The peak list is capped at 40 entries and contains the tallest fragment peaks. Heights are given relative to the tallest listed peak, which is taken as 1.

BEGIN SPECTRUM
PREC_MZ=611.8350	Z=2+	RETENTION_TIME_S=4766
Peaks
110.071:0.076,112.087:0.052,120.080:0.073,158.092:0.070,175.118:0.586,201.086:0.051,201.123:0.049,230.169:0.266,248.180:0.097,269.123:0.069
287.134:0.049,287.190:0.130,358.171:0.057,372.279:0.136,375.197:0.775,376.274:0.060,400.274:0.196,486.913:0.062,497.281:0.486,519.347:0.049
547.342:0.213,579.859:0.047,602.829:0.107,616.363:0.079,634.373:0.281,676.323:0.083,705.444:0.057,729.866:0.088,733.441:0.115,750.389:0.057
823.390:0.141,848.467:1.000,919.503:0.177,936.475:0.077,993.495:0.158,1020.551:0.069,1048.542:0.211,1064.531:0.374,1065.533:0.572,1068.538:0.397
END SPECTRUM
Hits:
#1 [TMT6plex]-GLFSVDAER	very high
Chemical formula: C51[13C]4H88N13[15N]O17
Precursor mass error: -0.2 ppm
Explained intensity: 66%
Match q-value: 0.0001
Protein match: Protein amnionless (AMN, A0ABI7X4M4)
Observed mass: 1221.655 Da
Order not fixed by the main ion series: none
Fragment assignments: 175.118: y1 +R, 375.197: y3 +AE, 676.323: y6 +SVD, 823.390: y7 +F, 936.475: y8 +L, 287.190: b1 +[TMT6plex]-G, 400.274: b2 +L, 547.342: b3 +F, 634.373: b4 +S, 733.441: b5 +V, 848.467: b6 +D, 919.503: b7 +A, 1048.542: b8 +E, 158.092: y1-NH3, 287.134: y2-NH3, 358.171: y3-NH3, 616.363: b4-H2O, 372.279: a2, 519.347: a3, 705.444: a5, 1020.551: a8, 602.829: prec-H2O²⁺, 201.086: internal AE, 112.087: R-NH3 immonium, 120.080: F immonium, 230.169: intact tag

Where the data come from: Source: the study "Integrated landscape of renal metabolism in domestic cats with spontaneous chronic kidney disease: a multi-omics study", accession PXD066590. Derived from Felis catus. Recorded for this sample: material: kidney cortex. Proteolysis: trypsin. Source instrument: Orbitrap Fusion Lumos.